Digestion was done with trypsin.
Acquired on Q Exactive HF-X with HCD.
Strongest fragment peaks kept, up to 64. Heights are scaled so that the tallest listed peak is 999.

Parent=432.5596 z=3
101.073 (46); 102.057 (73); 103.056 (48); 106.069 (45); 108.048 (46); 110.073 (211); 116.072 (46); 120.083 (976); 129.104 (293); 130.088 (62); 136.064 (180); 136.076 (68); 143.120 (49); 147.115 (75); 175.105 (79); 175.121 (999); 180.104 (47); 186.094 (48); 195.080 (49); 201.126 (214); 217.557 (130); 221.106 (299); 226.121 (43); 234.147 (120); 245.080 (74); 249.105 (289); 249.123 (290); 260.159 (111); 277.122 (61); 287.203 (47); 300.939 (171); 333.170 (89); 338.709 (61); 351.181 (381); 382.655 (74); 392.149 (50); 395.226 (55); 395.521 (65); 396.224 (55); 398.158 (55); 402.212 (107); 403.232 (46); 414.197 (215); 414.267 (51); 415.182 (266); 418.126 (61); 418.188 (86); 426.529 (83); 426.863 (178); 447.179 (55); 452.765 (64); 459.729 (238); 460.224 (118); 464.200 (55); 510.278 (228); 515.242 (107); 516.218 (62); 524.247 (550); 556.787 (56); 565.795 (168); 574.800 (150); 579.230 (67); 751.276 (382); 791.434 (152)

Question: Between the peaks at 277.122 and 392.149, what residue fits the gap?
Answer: It works out to 115.027, which fits aspartate (D) (residue mass 115.027).

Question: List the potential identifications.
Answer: FEDIDGKKESK (99%)

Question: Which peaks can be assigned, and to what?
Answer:
102.057  immonium E
120.083  immonium F
129.104  y1-18
130.088  y1-17
147.115  y1
234.147  y2
249.123  a2
277.122  b2
338.709  y6^2
392.149  b3
396.224  y7^2
452.765  y8^2
510.278  y9^2
565.795  y10-18^2
574.800  y10^2
791.434  y7

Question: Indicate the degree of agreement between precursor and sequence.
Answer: theoretical_mz=432.5541; error=+12.7 ppm.

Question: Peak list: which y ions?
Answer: y1, y2, y6, y7, y8, y9 and y10.

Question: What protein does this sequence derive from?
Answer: Phosphoglycerate kinase (pgk, A0A5F0N648, Carnobacterium divergens), residues 120 to 130 (not unique: other genes encoding it, 1).

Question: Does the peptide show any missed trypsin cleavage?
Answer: missed=2; after K7 and K8.